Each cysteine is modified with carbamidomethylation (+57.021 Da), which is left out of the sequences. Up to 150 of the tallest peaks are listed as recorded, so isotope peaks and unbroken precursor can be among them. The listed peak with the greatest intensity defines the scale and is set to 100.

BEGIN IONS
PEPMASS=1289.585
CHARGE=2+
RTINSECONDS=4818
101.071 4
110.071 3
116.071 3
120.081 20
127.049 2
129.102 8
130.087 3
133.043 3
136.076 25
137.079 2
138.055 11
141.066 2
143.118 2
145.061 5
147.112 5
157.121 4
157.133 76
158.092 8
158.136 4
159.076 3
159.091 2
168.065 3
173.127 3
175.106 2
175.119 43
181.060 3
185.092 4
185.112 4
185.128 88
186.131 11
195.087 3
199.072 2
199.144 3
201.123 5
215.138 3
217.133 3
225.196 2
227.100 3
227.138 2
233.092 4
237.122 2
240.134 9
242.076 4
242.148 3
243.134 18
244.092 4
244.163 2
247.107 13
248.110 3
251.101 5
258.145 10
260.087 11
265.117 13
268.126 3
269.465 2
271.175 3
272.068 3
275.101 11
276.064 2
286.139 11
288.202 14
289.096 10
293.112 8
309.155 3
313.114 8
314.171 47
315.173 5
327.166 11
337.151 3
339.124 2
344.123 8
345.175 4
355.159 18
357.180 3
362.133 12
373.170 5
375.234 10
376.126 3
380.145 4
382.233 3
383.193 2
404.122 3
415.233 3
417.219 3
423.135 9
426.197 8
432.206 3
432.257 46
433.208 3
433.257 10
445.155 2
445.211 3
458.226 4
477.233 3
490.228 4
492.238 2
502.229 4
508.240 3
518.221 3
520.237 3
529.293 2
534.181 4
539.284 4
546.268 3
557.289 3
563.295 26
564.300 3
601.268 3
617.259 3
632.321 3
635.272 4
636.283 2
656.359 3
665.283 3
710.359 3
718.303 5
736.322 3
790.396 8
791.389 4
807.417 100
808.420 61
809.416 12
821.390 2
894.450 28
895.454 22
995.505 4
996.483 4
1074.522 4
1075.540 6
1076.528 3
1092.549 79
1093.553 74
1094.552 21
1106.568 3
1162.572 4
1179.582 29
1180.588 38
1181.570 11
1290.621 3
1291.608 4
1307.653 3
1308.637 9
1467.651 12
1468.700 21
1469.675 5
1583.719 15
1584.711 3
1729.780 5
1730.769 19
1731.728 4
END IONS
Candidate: ALEYSN[Deamidated]GIFDCQSPTSPFMGSLR
Certainty: 0.95
Modifications: deamidation on N6 | Elemental formula: C112H168N28O38S2 | Intensity explained: 74% | Protein match: Liprin-beta-1 (PPFIBP1, Q86W92) | Location: 25-47 | Observed mass: 2577.155 Da | Residues whose order the peaks leave open: A1-L2, S5-G7, F9-D10
Identified fragments: immonium Q = 101.071, immonium F = 120.081, int GS-H2O = 127.049, immonium C(cam) = 133.043, immonium Y = 136.076, immonium Y isotope = 137.079, int GS = 145.061, a2 = 157.133, y1-NH3 = 158.092, a2 isotope = 158.136, int SL-CO = 173.127, y1 = 175.119, int SP = 185.092, b2 = 185.128, b2 isotope = 186.131, int SL = 201.123, int LE-CO = 215.138, int YS-H2O = 233.092, int GSL-H2O = 240.134, int SN[Deamidated]G-H2O = 242.076, int LE = 243.134, int YS = 251.101, int GSL = 258.145, int SN[Deamidated]G = 260.087, int EY-CO = 265.117, y2-NH3 = 271.175, int EY-H2O = 275.101, int DC = 276.064, int N[Deamidated]GI = 286.139, y2 = 288.202, int CQ = 289.096, int EY = 293.112, b3 = 314.171, b3 isotope = 315.173, int EYS-H2O = 362.133, int SN[Deamidated]GI = 373.170, y3 = 375.234, int CQS = 376.126, int EYS = 380.145, int PTSP = 383.193, int DCQ = 404.122, y4-NH3 = 415.233, int FDC = 423.135, y4 = 432.257, int N[Deamidated]GIF = 433.208, y4 isotope = 433.257, b4 = 477.233, y5-NH3 = 546.268, y5 = 563.295, y5 isotope = 564.300, y6 = 710.359, b7-H2O = 718.303, b7 = 736.322, y7-NH3 = 790.396, y7 = 807.417, y7 isotope = 808.420, y8 = 894.450, y8 isotope = 895.454, y9 = 995.505, y10 = 1092.549, y10 isotope = 1093.553, y10 2nd isotope = 1094.552, y11 = 1179.582, y11 isotope = 1180.588, y12 = 1307.653, y13 = 1467.651, y15 = 1729.780

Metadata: Sample: Homo sapiens. Sample conditions: strain: SW480; material: colon carcinoma cells; treatment: KP1537; extract: cytoplasmic fraction; method: shotgun LC-MS/MS, Q Exactive. Digest: trypsin. The experiment used HCD for fragmentation.